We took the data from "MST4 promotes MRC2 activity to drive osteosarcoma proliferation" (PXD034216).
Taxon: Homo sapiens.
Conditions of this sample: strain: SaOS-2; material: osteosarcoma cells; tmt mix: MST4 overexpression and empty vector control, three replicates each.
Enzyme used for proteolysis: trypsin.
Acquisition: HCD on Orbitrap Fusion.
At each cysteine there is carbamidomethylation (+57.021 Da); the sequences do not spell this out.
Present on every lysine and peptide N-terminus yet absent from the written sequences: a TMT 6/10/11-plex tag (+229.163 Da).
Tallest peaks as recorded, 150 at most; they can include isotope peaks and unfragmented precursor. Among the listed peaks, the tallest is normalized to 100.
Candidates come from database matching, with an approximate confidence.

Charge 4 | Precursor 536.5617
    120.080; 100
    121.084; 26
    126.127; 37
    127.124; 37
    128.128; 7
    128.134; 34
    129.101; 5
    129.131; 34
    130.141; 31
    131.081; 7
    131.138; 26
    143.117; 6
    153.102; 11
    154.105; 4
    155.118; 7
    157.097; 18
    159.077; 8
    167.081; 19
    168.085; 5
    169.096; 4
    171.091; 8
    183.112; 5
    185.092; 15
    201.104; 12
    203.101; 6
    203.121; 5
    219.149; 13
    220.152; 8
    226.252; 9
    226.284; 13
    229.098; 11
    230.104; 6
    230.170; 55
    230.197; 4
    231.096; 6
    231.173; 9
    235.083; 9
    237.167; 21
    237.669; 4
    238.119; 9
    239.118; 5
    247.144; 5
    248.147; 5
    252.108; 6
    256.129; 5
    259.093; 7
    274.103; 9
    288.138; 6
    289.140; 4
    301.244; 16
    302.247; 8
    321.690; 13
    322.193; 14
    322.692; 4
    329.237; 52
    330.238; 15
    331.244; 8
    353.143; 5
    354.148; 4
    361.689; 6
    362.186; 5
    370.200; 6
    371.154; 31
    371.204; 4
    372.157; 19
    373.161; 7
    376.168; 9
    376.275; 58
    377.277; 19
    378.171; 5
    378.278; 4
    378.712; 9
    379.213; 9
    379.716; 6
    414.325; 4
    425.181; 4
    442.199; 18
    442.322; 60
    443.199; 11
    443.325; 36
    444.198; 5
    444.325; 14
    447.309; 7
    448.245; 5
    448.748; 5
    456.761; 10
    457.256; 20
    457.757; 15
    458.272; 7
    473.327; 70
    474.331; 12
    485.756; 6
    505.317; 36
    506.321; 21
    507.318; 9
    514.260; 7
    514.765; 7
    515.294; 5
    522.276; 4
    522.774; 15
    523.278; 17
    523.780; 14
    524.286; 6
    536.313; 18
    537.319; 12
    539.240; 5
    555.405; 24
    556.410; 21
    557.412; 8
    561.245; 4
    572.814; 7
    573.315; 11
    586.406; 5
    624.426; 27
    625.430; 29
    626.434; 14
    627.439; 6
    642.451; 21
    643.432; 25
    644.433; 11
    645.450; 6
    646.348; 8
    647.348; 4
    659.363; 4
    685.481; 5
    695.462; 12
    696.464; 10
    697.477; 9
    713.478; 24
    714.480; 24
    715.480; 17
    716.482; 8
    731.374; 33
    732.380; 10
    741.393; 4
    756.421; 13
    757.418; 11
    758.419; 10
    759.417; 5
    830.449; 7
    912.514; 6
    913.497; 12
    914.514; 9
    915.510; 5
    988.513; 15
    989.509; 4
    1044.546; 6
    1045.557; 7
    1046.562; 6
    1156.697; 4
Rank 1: VEGTDVTGIEEVVIPK, 99%
Modified residues: only the fixed ones
Elemental formula: C90[13C]8H165N19[15N]2O31
Error: -0.6 ppm
Bond coverage: 10 of 15
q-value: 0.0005
Source protein: Small ribosomal subunit protein mS39 (PTCD3, Q96EY7)
Species: Homo sapiens
Observed mass: 2142.218 Da
Residues the ladder does not order: T4-D5, T7-G8, I9-V12
Assigned peaks:
* 126.127 = reporter ion
* 127.124 = reporter ion
* 128.128 = reporter ion
* 128.134 = reporter ion
* 129.131 = reporter ion
* 130.141 = reporter ion
* 131.138 = reporter ion
* 230.170 = intact tag
* 231.173 = intact tag isotope
* 237.167 = y2++
* 237.669 = y2++ isotope
* 274.103 = GTD internal
* 301.244 = a1
* 329.237 = b1
* 330.238 = b1 isotope
* 376.275 = y1
* 377.277 = y1 isotope
* 378.278 = y1 2nd isotope
* 458.272 = b2
* 473.327 = y2
* 474.331 = y2 isotope
* 515.294 = b3
* 586.406 = y3
* 685.481 = y4
* 731.374 = b5
* 732.380 = b5 isotope
* 830.449 = b6
* 913.497 = b7-H2O
* 988.513 = b8
* 989.509 = b8 isotope